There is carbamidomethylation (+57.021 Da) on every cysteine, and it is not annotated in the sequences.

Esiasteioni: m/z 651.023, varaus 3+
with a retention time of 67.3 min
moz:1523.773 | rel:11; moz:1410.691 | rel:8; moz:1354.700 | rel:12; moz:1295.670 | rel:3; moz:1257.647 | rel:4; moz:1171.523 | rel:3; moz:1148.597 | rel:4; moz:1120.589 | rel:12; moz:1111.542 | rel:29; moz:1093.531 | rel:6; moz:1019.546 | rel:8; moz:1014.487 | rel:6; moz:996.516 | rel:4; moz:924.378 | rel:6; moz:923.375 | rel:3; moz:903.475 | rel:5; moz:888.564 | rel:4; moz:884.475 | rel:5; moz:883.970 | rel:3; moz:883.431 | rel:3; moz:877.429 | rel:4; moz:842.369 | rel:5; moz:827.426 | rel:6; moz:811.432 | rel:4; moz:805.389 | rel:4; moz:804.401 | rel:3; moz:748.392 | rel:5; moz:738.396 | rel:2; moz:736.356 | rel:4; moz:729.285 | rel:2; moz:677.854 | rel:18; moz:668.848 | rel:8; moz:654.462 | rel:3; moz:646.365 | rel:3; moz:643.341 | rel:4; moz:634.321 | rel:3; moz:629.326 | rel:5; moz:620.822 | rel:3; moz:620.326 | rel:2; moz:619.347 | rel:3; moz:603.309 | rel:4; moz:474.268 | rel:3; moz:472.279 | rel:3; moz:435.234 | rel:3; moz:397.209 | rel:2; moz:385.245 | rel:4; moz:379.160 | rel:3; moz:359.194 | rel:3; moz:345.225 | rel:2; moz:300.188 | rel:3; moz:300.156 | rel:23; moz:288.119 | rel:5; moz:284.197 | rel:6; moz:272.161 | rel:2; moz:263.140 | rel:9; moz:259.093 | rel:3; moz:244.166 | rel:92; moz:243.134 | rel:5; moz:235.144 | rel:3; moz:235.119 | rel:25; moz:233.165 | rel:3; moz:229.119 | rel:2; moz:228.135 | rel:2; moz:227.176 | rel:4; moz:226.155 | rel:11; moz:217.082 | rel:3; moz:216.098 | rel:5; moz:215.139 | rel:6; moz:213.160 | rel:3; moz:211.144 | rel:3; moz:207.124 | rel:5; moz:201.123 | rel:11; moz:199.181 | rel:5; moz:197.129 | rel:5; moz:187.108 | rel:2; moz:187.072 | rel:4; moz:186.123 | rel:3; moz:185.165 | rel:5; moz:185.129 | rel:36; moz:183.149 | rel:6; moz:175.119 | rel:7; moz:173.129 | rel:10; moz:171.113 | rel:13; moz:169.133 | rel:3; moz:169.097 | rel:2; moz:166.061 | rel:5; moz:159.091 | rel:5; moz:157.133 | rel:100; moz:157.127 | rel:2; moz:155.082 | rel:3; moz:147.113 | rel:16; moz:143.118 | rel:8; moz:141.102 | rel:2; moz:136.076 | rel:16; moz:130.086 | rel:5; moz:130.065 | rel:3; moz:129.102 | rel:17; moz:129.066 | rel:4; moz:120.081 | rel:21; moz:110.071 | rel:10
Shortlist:
1. AILGEIPHTGTIEFLDPK (prob. 99%)
Modified residues: none
Molecular formula: C90H143N21O27
Calculated mass: 1950.0462 Da
Backbone bonds with an ion: 12 of 17
Protein: ATP-binding cassette domain-containing protein (GQ588_05210, A0A857DIQ8)
Position in protein: 65-82
Organism: Dehalobacter restrictus
Observed mass: 1950.047 Da
Residues whose order the peaks leave open: A1-I2, G4-I6, G10-I12
Ion assignments: y1 (147.113) | y2 (244.166) | y3 (359.194) | y4 (472.279) | y5 (619.347) | y6 (748.392) | y9 (1019.546) | y10 (1120.589) | y11 (1257.647) | y11^2+ (629.326) | y12 (1354.700) | y12^2+ (677.854) | y15^2+ (827.426) | y16^2+ (883.970) | b2 (185.129) | y1-H2O (129.102) | y1-NH3 (130.086) | y2-H2O (226.155) | y11-H2O^2+ (620.326) | y12-H2O^2+ (668.848) | a2 (157.133) | internal LG-CO (143.118) | internal LG (171.113) | internal IP-CO (183.149) | internal GE (187.072) | internal TI-H2O (197.129) | internal IL-CO (199.181) | internal LD-CO (201.123) | internal PH-CO (207.124) | internal IP (211.144) | internal TI (215.139) | internal IL (227.176) | internal LD (229.119) | internal PH (235.119) | internal EI (243.134) | internal GTI (272.161) | internal ILG (284.197) | internal LGE (300.156) | internal GEIP (397.209) | immonium H (110.071) | immonium F (120.081) | y11-H2O^2+ 13C (620.822) | y16^2+ 13C (884.475)

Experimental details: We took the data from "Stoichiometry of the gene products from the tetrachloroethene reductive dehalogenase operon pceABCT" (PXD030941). The sample was sourced from Dehalobacter restrictus. Proteins were subjected to digestion with trypsin. Instrument = Orbitrap Exploris 480; fragmentation = HCD.